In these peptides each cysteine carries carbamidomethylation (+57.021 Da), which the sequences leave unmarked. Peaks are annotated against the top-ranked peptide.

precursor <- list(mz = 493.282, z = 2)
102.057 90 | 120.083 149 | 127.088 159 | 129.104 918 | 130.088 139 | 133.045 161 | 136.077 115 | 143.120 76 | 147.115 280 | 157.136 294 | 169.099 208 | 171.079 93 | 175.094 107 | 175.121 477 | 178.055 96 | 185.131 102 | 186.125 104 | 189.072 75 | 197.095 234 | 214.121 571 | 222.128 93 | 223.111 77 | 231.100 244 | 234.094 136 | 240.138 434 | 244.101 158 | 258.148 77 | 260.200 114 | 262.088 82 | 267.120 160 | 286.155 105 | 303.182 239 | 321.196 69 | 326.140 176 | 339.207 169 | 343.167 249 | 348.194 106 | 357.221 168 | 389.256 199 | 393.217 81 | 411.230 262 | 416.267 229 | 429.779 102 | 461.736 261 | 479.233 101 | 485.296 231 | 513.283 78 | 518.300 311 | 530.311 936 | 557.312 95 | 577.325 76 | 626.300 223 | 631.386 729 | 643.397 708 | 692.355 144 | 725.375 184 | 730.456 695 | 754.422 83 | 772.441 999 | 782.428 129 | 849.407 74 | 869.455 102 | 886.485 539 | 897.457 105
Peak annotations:
ion	m/z
E immonium	102.057
y1	175.121
a2	186.125
b2-NH3	197.095
b2	214.121
y2-NH3	286.155
y2	303.182
b3-NH3	326.140
b3	343.167
y3	416.267
y4-NH3	513.283
y4	530.311
y5	643.397
y6	772.441
y7-NH3	869.455
y7	886.485
Call: VNELNIQR
Confidence: confident
Formula: C41H72N14O14 | Monoisotopic mass: 984.5352 Da | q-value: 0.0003 | Residues whose order the peaks leave open: none

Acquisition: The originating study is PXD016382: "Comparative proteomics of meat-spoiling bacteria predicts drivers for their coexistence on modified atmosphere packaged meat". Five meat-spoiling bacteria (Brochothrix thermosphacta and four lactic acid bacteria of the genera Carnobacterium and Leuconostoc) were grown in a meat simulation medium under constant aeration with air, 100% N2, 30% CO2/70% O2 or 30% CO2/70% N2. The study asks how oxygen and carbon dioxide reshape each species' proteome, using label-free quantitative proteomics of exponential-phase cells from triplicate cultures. Recorded for this sample: material: bacterial cells; medium: meat simulation medium; time: exponential growth phase. The peptides come from proteins digested with trypsin. How were the spectra acquired? On Q Exactive HF-X, using HCD.